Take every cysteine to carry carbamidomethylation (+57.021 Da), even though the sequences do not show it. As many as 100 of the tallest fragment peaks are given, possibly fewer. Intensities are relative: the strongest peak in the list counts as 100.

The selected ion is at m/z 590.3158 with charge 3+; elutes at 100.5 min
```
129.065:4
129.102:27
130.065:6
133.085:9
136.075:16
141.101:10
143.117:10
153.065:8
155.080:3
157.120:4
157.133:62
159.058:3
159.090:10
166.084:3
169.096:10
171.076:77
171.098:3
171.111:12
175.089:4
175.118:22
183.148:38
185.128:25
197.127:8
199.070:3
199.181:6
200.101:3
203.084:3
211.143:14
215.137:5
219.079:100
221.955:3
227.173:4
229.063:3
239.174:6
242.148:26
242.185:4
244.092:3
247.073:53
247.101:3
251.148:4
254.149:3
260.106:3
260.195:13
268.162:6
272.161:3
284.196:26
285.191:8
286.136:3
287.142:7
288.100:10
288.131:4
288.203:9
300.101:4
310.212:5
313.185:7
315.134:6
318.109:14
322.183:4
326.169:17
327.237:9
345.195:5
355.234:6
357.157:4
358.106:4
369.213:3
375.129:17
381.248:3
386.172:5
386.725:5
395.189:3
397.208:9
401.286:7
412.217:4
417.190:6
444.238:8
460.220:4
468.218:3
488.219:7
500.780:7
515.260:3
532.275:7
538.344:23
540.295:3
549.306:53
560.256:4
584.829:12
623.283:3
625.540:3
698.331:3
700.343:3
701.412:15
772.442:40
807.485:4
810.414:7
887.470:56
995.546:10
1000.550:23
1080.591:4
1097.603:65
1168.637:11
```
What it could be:
1. DMAGLLAPLDAYHLIR	0.99
Modifications: none
Matched intensity: 71%
Cleavages seen: 14 of 15
Organism: Nitrospira moscoviensis
Observed mass: 1767.926 Da
Fragment annotation: 129.065: internal-AG; 136.075: Y immonium; 141.101: internal-AP-CO; 143.117: internal-GL-CO; 157.133: internal-LA-CO; 169.096: internal-AP; 171.111: internal-GL; 175.089: internal-MA-CO; 175.118: y1+; 183.148: internal-PL-CO; 185.128: internal-LA; 199.181: internal-LL-CO; 203.084: internal-MA; 211.143: internal-PL; 219.079: a2+; 227.173: internal-LL; 229.063: b2-H2O+; 242.148: internal-AGL; 247.073: b2+; 251.148: internal-HL; 260.106: internal-MAG; 284.196: internal-GLL; 288.203: y2+; 300.101: b3-H2O+; 318.109: b3+; 326.169: internal-PLD; 355.234: internal-AGLL; 375.129: b4+; 386.725: y6++; 397.208: internal-APLD; 401.286: y3+; 444.238: y7++; 460.220: a5+; 488.219: b5+; 500.780: y8++; 538.344: y4+; 540.295: y9-H2O++; 549.306: y9++; 584.829: y10++; 701.412: y5+; 772.442: y6+; 887.470: y7+; 1000.550: y8+; 1080.591: y9-NH3+; 1097.603: y9+; 1168.637: y10+

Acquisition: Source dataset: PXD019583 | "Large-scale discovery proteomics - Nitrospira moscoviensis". Biological source: Nitrospira moscoviensis. Proteolysis was carried out with trypsin. Which instrument? Q Exactive.